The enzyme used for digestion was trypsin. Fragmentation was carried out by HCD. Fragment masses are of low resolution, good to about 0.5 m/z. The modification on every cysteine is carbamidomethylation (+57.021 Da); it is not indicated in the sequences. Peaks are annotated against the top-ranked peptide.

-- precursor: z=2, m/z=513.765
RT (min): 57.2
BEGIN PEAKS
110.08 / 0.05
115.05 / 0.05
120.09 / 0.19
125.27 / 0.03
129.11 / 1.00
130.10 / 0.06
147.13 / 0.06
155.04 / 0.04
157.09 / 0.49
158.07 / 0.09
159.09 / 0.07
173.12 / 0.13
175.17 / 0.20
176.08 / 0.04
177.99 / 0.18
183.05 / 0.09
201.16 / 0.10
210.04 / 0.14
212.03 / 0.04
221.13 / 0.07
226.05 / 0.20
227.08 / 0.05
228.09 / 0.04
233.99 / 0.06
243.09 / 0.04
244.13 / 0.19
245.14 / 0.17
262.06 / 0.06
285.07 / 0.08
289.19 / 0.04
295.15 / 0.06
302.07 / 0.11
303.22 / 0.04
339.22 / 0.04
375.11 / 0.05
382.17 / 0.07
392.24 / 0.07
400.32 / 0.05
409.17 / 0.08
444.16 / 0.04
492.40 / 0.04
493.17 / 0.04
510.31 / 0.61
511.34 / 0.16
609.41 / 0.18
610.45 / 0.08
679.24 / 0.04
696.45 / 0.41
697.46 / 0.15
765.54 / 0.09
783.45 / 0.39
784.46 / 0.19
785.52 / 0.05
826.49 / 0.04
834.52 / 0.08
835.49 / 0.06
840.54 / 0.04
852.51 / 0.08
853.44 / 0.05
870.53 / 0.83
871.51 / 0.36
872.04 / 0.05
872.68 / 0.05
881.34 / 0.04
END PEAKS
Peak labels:
  120.09 immonium F
  129.11 a1
  157.09 b1
  175.17 y1
  226.05 b2-H2O
  244.13 b2
  262.06 y2
  400.32 b4-H2O
  409.17 y3
  492.40 y4-H2O
  510.31 y4
  511.34 y4 isotope
  609.41 y5
  610.45 y5 isotope
  696.45 y6
  697.46 y6 isotope
  765.54 b7 or y7-H2O
  783.45 y7
  784.46 y7 isotope
  834.52 b8-H2O
  852.51 b8
  870.53 y8
  871.51 y8 isotope
Candidate sequences:
  [Carbamyl]-LSSSVTFSR | 85%
Mods: carbamylation on the N-terminus | Calculated mass: 1025.5142 Da | Intensity explained: 70% | Bonds covered: 8 of 8 | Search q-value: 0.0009